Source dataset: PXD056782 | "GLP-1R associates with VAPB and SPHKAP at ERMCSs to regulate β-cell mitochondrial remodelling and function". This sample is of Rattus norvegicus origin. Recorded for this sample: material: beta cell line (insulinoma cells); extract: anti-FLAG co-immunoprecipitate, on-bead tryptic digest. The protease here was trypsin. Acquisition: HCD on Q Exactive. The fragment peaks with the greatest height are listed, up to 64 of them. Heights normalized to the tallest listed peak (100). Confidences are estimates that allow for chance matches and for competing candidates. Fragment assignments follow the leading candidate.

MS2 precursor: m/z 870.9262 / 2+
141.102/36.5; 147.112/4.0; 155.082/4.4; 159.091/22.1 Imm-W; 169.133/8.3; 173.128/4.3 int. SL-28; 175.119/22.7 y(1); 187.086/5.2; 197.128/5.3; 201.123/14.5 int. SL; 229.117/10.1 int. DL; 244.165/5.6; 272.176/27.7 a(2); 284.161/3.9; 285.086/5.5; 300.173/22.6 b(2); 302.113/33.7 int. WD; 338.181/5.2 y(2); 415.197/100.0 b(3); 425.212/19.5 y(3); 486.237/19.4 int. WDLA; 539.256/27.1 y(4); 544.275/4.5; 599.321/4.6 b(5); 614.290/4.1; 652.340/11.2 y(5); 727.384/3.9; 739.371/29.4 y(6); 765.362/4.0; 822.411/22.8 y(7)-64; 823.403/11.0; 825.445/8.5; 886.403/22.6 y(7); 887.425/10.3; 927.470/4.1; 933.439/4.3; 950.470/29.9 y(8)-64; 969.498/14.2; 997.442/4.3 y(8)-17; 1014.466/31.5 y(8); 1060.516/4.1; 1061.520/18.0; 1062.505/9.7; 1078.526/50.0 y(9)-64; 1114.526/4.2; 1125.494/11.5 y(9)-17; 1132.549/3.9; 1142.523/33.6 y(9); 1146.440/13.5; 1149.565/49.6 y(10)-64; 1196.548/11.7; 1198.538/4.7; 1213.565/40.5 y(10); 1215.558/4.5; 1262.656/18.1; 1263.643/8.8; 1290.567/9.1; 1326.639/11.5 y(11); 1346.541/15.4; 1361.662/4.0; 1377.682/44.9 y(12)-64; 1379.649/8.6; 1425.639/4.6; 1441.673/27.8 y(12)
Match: IWDLAQQM[Oxidation]SLNSYR 0.99
Modified residues: oxidation on M8; Chemical formula: C76H117N21O24S; Calculated monoisotopic mass: 1739.8301 Da; Precursor error: +4.4 ppm; Intensity explained: 72%; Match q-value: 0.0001; Protein: Methylosome protein WDR77 (Wdr77, Q4QR85); Position in protein: 151-164; Protein's organism: Rattus norvegicus; Neutral mass: 1739.838 Da